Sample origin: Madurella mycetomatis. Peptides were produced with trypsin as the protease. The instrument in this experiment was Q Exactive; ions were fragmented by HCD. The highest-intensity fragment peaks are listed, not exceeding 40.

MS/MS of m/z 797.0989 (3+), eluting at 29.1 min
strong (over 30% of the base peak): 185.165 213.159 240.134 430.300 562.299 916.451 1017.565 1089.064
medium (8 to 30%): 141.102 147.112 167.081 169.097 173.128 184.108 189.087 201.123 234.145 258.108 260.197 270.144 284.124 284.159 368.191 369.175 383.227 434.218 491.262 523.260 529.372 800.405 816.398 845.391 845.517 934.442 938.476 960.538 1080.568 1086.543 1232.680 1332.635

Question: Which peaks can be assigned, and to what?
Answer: y(1) (147.112), y(2) (260.197), y(4) (430.300), y(5) (529.372), y(8) (845.517), y(9) (960.538), y(10) (1017.565), y(12) (1232.680), y(17)^2 (938.476), y(20)^2 (1089.064), b(2) (213.159), b(15)^2 (816.398), y(20)-NH3^2 (1080.568), b(4)-H2O (383.227), a(2) (185.165), int(VT-CO) (173.128), int(TS) (189.087), int(VT) (201.123), int(EQ) (258.108)

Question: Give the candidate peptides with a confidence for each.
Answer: IVTSIEQKEESKGN[Deamidated]STQVGLIK
P(correct): 98%
Close rivals: n/a

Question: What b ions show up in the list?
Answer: b2 and b15.

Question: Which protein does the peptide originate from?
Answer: DNA damage checkpoint protein rad24 (MMYC01_205052, A0A175W2D6), residues 70 to 91.